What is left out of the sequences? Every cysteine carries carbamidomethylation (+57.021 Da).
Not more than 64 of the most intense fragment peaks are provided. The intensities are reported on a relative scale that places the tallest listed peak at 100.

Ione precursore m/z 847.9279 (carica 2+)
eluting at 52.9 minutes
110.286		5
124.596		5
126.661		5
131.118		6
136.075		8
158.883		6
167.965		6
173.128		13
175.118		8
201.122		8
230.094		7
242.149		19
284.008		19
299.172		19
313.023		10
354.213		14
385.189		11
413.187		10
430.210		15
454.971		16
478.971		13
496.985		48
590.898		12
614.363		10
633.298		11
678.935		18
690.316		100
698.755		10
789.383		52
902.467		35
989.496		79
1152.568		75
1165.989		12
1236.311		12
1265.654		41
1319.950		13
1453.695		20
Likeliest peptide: LQGMLYSLVGGQGSER - 0.99
PTMs: none
Monoisotopic mass: 1693.8458 Da
Share of listed intensity explained: 67%
Protein match: Protein sel-1 homolog 3 (SEL1L3, Q68CR1)
Peak annotations:
110.286		5 n/a
124.596		5 n/a
126.661		5 n/a
131.118		6 n/a
136.075		8 imm. Y
158.883		6 n/a
167.965		6 n/a
173.128		13 int SL-CO
175.118		8 y1
201.122		8 int SL
230.094		7 n/a
242.149		19 b2
284.008		19 n/a
299.172		19 b3
313.023		10 n/a
354.213		14 n/a
385.189		11 n/a
413.187		10 b4-NH3
430.210		15 b4
454.971		16 n/a
478.971		13 n/a
496.985		48 n/a
590.898		12 n/a
614.363		10 n/a
633.298		11 y6
678.935		18 n/a
690.316		100 y7
698.755		10 n/a
789.383		52 y8
902.467		35 y9
989.496		79 y10
1152.568		75 y11
1165.989		12 n/a
1236.311		12 n/a
1265.654		41 y12
1319.950		13 n/a
1453.695		20 y14

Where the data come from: Organism of origin: Homo sapiens. Precursor fragmentation: HCD.